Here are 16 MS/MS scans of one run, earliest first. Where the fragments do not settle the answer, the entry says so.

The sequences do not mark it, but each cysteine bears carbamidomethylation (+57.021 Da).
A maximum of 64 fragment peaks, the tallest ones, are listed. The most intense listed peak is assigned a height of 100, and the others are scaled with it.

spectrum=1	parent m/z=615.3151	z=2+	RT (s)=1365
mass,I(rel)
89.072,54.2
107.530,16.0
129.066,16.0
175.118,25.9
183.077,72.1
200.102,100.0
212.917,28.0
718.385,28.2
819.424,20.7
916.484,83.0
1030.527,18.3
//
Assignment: AQNPTGASLSAGR
Posterior probability: 90%
Mods: none; Matched intensity: 79%; Bonds covered: 5 of 12; Measured neutral mass: 1228.616 Da
Peak labels:
175.118,y1 +R
718.385,y8
819.424,y9 +T
916.484,y10 +P
1030.527,y11 +N
200.102,b2 +AQ
183.077,b2-NH3
129.066,int. GA

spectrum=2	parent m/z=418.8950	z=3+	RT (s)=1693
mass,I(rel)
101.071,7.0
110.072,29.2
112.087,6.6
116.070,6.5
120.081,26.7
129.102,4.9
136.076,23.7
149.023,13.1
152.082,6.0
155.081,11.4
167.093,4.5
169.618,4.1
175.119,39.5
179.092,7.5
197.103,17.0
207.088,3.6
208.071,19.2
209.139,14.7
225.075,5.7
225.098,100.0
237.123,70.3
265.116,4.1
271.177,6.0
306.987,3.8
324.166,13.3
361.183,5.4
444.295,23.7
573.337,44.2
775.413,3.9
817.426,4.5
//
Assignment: SHVPGFLRGER
Posterior probability: 90%
Mods: none; Matched intensity: 49%; Bonds covered: 4 of 10; Measured neutral mass: 1253.663 Da
Peak labels:
175.119,y1 +R
361.183,y3 +GE
225.098,b2 +SH
324.166,b3 +V
817.426,y7-NH3
207.088,b2-H2O
197.103,a2
155.081,int. PG
110.072,Imm-H
112.087,Imm-R-NH3
120.081,Imm-F

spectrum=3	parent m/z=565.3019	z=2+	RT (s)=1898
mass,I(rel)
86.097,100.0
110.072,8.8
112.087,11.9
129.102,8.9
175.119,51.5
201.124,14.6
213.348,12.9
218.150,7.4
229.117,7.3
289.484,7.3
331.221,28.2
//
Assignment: IDIENVDRR
Posterior probability: 90%
Mods: none; Matched intensity: 83%; Bonds covered: 3 of 8; Measured neutral mass: 1128.589 Da
Peak labels:
175.119,y1 +R
331.221,y2 +R
229.117,b2 +ID
201.124,a2
86.097,Imm-L/I
112.087,Imm-R-NH3

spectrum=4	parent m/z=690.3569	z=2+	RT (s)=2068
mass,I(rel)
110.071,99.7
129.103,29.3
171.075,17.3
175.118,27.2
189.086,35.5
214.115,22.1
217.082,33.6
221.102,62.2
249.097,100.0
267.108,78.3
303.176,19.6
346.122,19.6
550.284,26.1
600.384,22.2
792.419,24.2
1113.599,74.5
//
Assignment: EHNDANVIAIGAR
Posterior probability: 90%
Mods: none; Matched intensity: 61%; Bonds covered: 4 of 12; Measured neutral mass: 1378.699 Da
Peak labels:
175.118,y1 +R
303.176,y3 +GA
600.384,y6 +IAI
1113.599,y11
267.108,b2 +EH
249.097,b2-H2O
110.071,Imm-H

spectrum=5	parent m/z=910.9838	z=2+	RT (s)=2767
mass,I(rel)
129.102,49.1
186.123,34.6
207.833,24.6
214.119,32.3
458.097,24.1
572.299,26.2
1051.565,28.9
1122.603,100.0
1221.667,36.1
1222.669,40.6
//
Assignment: GKEGDIVAGVVQQGPNPR
Posterior probability: 60%
Also possible: something unlisted - 40%
Measured neutral mass: 1819.953 Da
Peak labels:
1051.565,y10
1122.603,y11 +A
1221.667,y12 +V
186.123,b2 +GK
1222.669,y12 M+1

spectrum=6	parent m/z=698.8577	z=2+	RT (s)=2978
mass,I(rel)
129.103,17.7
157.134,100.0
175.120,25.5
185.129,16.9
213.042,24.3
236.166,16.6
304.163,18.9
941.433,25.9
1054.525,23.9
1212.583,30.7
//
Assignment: AIGTIEHELEER
Posterior probability: 90%
Mods: none; Matched intensity: 80%; Bonds covered: 5 of 11; Measured neutral mass: 1395.701 Da
Peak labels:
175.120,y1 +R
304.163,y2 +E
941.433,y7
1054.525,y8 +I
1212.583,y10 +GT
185.129,b2 +AI
157.134,a2

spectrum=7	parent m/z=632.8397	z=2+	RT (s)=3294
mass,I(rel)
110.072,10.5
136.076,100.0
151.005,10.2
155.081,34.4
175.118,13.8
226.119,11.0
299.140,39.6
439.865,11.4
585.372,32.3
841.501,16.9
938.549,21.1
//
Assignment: YYPGAQPISIR
Posterior probability: 90%
Mods: none; Matched intensity: 89%; Bonds covered: 4 of 10; Measured neutral mass: 1263.665 Da
Peak labels:
175.118,y1 +R
585.372,y5
841.501,y8 +GAQ
938.549,y9 +P
299.140,a2
155.081,int. PG
226.119,int. QP
136.076,Imm-Y

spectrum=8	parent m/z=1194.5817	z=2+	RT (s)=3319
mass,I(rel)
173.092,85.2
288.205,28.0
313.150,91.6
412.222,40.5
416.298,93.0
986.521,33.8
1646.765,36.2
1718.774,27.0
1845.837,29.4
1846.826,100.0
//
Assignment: TAVSAIGAADEETADASPEADLRK
Posterior probability: 60%
Also possible: something unlisted - 40%
Measured neutral mass: 2387.149 Da
Peak labels:
416.298,y3 +LRK
986.521,y9
1646.765,y15
1845.837,y18 +GAA
173.092,b2 +TA
412.222,b5-H2O

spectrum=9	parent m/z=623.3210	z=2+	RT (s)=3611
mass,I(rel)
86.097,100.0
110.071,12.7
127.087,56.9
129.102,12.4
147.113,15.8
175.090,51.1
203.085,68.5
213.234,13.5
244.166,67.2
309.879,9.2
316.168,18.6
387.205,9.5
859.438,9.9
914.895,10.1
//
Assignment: AMIAMAIANDPK
Posterior probability: 90%
Mods: none; Matched intensity: 78%; Bonds covered: 5 of 11; Measured neutral mass: 1244.627 Da
Peak labels:
147.113,y1 +K
244.166,y2 +P
859.438,y8
203.085,b2 +AM
316.168,b3 +I
387.205,b4 +A
129.102,y1-H2O
175.090,a2
86.097,Imm-L/I

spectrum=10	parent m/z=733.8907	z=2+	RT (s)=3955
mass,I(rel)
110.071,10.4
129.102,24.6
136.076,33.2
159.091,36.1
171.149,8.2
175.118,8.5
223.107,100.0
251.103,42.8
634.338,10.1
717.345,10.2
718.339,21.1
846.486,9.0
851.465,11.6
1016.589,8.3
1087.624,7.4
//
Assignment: SYEAGLVLTGTEVK
Posterior probability: 90%
Mods: none; Matched intensity: 69%; Bonds covered: 5 of 13; Measured neutral mass: 1465.767 Da
Peak labels:
634.338,y6
846.486,y8 +VL
1016.589,y10 +GL
1087.624,y11 +A
251.103,b2 +SY
129.102,y1-H2O
223.107,a2
136.076,Imm-Y

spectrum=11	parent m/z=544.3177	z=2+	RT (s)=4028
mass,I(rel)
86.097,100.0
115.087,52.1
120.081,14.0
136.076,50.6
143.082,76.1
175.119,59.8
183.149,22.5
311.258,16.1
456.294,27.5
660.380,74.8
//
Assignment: AAATLGFPIAR
Posterior probability: 90%
Mods: none; Matched intensity: 82%; Bonds covered: 4 of 10; Measured neutral mass: 1086.621 Da
Peak labels:
175.119,y1 +R
456.294,y4 +PIA
660.380,y6 +GF
143.082,b2 +AA
115.087,a2
86.097,Imm-L/I
120.081,Imm-F

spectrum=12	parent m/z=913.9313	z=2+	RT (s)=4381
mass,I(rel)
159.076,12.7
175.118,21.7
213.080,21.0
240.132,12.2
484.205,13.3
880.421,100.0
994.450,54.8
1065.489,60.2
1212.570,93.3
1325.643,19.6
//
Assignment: GTVDEIFANPSQEYTR
Posterior probability: 90%
Mods: none; Matched intensity: 95%; Bonds covered: 7 of 15; Measured neutral mass: 1825.848 Da
Peak labels:
175.118,y1 +R
880.421,y7
994.450,y8 +N
1065.489,y9 +A
1212.570,y10 +F
1325.643,y11 +I
159.076,b2 +GT
240.132,b3-H2O
484.205,b5-H2O

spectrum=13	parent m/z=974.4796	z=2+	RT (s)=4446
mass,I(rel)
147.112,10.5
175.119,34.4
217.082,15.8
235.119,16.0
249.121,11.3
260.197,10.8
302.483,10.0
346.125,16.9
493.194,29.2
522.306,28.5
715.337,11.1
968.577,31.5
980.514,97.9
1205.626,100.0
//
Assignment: SEEFLHPTAIGEDTFVR
Posterior probability: 90%
Mods: none; Matched intensity: 57%; Bonds covered: 6 of 16; Measured neutral mass: 1946.945 Da
Peak labels:
175.119,y1 +R
522.306,y4 +TFV
1205.626,y11
217.082,b2 +SE
346.125,b3 +E
493.194,b4 +F
235.119,int. HP

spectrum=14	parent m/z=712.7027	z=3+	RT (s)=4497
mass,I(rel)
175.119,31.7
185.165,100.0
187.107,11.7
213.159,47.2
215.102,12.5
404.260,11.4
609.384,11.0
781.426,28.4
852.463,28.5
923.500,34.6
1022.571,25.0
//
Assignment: LVVDVDGDETAVAAGDVVHVR
Posterior probability: 90%
Mods: none; Matched intensity: 97%; Bonds covered: 7 of 20; Measured neutral mass: 2135.086 Da
Peak labels:
175.119,y1 +R
609.384,y5
781.426,y7 +GD
852.463,y8 +A
923.500,y9 +A
1022.571,y10 +V
213.159,b2 +LV
185.165,a2
187.107,int. VD-CO
215.102,int. VD

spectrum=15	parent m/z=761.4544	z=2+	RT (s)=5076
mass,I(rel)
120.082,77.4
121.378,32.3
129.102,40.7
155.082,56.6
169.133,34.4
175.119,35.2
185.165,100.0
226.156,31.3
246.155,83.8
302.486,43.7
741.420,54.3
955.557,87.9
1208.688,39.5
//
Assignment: IVTPGVTLGLPVEAR
Posterior probability: 90%
Mods: none; Matched intensity: 64%; Bonds covered: 5 of 14; Measured neutral mass: 1520.894 Da
Peak labels:
175.119,y1 +R
246.155,y2 +A
741.420,y7
955.557,y9 +TL
1208.688,y12 +PGV
185.165,a2
155.082,int. PG

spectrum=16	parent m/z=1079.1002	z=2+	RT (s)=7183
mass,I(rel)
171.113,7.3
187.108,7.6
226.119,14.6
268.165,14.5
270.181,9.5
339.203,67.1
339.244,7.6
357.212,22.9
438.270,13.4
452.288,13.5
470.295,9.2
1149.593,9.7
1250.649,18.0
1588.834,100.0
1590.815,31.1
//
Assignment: VSVIGLPGALTAAEYEALGVAR
Posterior probability: 60%
Also possible: something unlisted - 40%
Measured neutral mass: 2156.186 Da
Peak labels:
1149.593,y11
1250.649,y12 +T
1588.834,y16
187.108,b2 +VS
268.165,b3-H2O
438.270,b5-H2O
171.113,int. IG
226.119,int. PGA
270.181,int. VIG
339.203,int. LPGA
357.212,int. SVIG

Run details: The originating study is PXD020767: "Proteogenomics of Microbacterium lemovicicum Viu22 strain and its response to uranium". Species: Microbacterium sp. LEw-1055. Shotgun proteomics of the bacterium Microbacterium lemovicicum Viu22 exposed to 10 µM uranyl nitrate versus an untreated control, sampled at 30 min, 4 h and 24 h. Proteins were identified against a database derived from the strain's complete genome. Sample conditions: strain: Viu22. Proteolytic enzyme: trypsin. Instrument | Q Exactive HF.